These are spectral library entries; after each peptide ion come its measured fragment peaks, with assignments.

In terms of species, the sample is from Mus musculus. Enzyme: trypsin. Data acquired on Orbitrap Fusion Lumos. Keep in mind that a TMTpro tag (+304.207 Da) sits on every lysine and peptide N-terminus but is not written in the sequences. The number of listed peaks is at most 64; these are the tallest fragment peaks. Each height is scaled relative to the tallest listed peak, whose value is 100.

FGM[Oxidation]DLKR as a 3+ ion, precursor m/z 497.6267
[110.071] 10
[120.080] 21 [immonium F]
[158.092] 5 [y1-NH3+]
[175.119] 36 [y1+]
[230.170] 16
[233.180] 8
[288.202] 6
[301.215] 6
[305.214] 22 [tag ion]
[318.056] 8
[319.074] 22
[321.209] 33
[323.224] 10
[354.230] 3
[376.286] 5
[388.287] 8
[399.764] 13
[404.282] 19
[418.298] 7
[419.127] 44
[424.287] 19 [a1+]
[451.319] 6
[476.293] 45 [parent-CH4SO+++]
[509.304] 13 [b2+]
[517.366] 21
[532.341] 4
[546.392] 3
[551.818] 10
[590.394] 11 [y2-NH3+]
[600.344] 19
[606.361] 3
[632.392] 4
[633.366] 12
[653.358] 11
[661.431] 33
[664.434] 7
[665.922] 3
[707.368] 25 [b4-CH4SO+]
[720.505] 37 [y3+]
[771.365] 7 [b4+]
[789.524] 4
[834.478] 6
[835.534] 3 [y4+]
[837.479] 4
[881.538] 4
[994.616] 17
[1039.545] 8
[1088.563] 6
[1096.597] 5
[1104.588] 9
[1133.579] 6
[1142.619] 5
[1170.672] 7
[1171.586] 5
[1172.667] 7
[1178.701] 4
[1182.709] 7
[1184.702] 5
[1249.703] 6
[1266.728] 48
[1330.724] 5
[1331.817] 8
[1354.833] 13
[1427.867] 100
Probability correct: 0.95